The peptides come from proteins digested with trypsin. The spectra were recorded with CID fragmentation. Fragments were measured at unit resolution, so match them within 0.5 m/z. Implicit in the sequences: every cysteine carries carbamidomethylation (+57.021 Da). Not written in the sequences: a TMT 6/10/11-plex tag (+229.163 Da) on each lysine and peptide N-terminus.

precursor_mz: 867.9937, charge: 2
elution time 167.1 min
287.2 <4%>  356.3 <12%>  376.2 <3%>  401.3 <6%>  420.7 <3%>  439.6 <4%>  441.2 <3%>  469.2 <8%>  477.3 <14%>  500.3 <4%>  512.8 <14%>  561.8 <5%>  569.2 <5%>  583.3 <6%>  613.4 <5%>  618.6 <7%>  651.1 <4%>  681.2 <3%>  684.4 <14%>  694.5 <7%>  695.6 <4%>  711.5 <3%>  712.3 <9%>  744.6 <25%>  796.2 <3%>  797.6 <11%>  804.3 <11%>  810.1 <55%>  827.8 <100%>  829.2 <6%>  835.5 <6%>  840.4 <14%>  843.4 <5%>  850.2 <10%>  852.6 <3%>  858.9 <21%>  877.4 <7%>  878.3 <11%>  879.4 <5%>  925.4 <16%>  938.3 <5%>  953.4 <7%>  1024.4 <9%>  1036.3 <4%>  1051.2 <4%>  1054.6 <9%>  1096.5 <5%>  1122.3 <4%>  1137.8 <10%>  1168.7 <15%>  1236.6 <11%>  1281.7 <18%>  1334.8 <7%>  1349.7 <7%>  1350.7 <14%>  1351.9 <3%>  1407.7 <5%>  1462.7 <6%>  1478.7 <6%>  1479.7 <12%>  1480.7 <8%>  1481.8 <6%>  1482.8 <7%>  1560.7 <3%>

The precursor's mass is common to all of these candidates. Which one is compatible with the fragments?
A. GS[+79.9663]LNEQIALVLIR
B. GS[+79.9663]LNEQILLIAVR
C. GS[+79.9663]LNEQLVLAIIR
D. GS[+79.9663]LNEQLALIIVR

Which one? A, GS[+79.9663]LNEQIALVLIR.

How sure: very strong
Annotated peaks: 401.3: y3; 500.3: y4; 613.4: y5; 684.4: y6; 797.6: y7; 925.4: y8; 1054.6: y9; 1168.7: y10; 1281.7: y11; 287.2: b1; 681.2: b4; 810.1: b5; 938.3: b6; 1560.7: b12; 1350.7: y12-98; 469.2: b3-98; 583.3: b4-98; 712.3: b5-98; 840.4: b6-98; 953.4: b7-98; 1236.6: b10-98; 1349.7: b11-98; 1462.7: b12-98; 858.9: precursor-18(2+); 1351.9: y12-98 isotope